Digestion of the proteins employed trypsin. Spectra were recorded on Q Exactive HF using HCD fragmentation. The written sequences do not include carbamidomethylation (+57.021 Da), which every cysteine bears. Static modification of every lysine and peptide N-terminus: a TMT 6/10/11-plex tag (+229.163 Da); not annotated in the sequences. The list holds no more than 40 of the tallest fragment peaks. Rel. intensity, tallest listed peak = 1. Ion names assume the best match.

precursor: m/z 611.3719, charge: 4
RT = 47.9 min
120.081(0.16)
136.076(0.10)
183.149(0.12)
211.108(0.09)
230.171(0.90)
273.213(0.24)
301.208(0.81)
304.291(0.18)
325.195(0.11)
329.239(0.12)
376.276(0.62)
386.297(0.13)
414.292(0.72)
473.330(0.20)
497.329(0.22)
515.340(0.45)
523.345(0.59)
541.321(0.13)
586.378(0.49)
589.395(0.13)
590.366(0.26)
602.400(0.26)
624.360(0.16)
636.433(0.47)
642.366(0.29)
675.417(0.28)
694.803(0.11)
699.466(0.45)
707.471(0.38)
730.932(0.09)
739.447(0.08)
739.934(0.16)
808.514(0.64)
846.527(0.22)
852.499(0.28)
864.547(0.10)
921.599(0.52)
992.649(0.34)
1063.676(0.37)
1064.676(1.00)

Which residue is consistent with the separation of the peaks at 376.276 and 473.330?
The gap comes to 97.054. The residue that fits is proline (P), residue mass 97.053.

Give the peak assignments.
376.276: y1 +K | 473.330: y2 +P | 497.329: y4++ +YK | 590.366: y6++ +AD | 675.417: y8++ +GI | 739.447: y9++ +Q | 329.239: b1 +V | 541.321: b3 +PD | 642.366: b4 +T | 852.499: b6 +PL | 730.932: y9-NH3++ | 624.360: b4-H2O | 136.076: imm. Y | 230.171: cleaved tag

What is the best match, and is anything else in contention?
VPDTPLLQGIADYKPK
Certainty: very strong, 99%
Another precursor seems to contribute: ALTALFK, 2+, precursor 611.40. Ions: 414.292: b2 | 515.340: b3 | 523.345: y2 | 586.378: b4 | 636.433: y3 | 699.466: b5 | 707.471: y4 | 808.514: y5 | 846.527: b6 | 921.599: y6